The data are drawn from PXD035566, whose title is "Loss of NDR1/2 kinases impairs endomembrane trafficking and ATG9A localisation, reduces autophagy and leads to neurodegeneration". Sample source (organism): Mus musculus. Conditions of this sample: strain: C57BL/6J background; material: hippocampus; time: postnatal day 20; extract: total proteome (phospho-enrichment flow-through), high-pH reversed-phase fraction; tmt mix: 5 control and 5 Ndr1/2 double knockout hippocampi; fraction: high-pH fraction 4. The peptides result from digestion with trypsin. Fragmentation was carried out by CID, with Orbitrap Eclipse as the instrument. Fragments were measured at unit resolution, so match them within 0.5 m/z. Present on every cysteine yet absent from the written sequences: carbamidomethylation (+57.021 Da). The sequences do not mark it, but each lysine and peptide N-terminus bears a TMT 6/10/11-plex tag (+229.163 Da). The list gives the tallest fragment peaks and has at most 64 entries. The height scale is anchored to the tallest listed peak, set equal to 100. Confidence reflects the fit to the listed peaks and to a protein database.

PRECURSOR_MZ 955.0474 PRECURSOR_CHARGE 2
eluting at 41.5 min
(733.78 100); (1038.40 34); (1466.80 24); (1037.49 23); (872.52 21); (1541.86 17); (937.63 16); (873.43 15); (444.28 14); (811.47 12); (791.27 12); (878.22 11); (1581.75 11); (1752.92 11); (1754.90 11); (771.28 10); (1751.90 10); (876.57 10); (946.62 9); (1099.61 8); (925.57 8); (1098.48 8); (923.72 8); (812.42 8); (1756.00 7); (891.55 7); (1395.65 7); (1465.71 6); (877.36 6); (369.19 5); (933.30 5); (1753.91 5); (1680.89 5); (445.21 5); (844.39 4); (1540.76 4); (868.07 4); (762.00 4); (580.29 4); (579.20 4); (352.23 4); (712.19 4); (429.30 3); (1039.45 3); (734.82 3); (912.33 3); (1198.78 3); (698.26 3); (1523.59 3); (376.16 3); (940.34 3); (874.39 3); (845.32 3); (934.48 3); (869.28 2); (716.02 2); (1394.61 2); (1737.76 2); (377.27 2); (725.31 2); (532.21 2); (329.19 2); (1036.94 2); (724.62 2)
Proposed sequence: VDAKPEVQSQPPR (firm)
Molecular formula: C78[13C]8H143N21[15N]2O25; Matched intensity: 43%; Protein: Ras GTPase-activating protein-binding protein 2 (G3bp2, P97379); Species: Mus musculus; Order taken from the database: A3-K4, V7-Q10, P11-R13
Peak annotations: 329.19 (b(1)); 352.23 (y(3)-NH3); 369.19 (y(3)); 444.28 (b(2)); 445.21 (b(2) 13C); 733.78 (y(11)^2); 791.27 (y(12)^2); 811.47 (y(7)); 812.42 (y(7) 13C); 872.52 (b(4)); 873.43 (b(4) 13C); 940.34 (y(8)); 1037.49 (y(9)); 1098.48 (b(6)); 1465.71 (y(11)); 1540.76 (b(10))